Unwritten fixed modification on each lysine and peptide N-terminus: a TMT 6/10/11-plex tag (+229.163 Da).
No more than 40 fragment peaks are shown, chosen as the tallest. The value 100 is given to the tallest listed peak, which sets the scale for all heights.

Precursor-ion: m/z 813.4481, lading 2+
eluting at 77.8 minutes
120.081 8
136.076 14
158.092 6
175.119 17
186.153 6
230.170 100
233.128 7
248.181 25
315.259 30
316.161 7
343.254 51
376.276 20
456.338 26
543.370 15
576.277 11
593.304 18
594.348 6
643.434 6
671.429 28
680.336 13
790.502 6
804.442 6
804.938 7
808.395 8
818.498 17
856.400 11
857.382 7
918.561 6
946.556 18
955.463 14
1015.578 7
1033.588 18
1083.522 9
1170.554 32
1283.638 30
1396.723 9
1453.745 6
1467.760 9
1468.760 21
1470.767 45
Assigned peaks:
| m/z | ion |
|---|---|
| 175.119 | y1 +R |
| 593.304 | y5 |
| 680.336 | y6 +S |
| 808.395 | y7 +Q |
| 955.463 | y8 +F |
| 1083.522 | y9 +Q |
| 1170.554 | y10 +S |
| 1283.638 | y11 +L |
| 343.254 | b1 +L |
| 456.338 | b2 +L |
| 543.370 | b3 +S |
| 671.429 | b4 +Q |
| 818.498 | b5 +F |
| 946.556 | b6 +Q |
| 1033.588 | b7 +S |
| 158.092 | y1-17 |
| 316.161 | y3-17 |
| 576.277 | y5-17 |
| 1015.578 | b7-18 |
| 315.259 | a1 |
| 643.434 | a4 |
| 790.502 | a5 |
| 918.561 | a6 |
| 804.442 | p-18^2+ |
| 804.938 | p-17^2+ |
| 120.081 | imm. F |
| 136.076 | imm. Y |
| 230.170 | whole tag |
Sequences that fit:
#1 LLSQFQSPYTGR: 99%
Theoretical neutral mass: 1624.8776 Da
Share of listed intensity explained: 75%
Backbone bonds with an ion: 8 of 11
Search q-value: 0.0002
Order taken from the database: P8-G11

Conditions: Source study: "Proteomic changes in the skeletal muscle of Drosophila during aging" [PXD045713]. Species: Drosophila melanogaster. Recorded for this sample: run type: fraction series; strain: w1118; material: thorax (skeletal muscle), male; mixed conditions: age 1 week and 8 weeks; fraction: 14. The enzyme used for digestion was trypsin. Note that the data were acquired on Orbitrap Fusion with HCD fragmentation.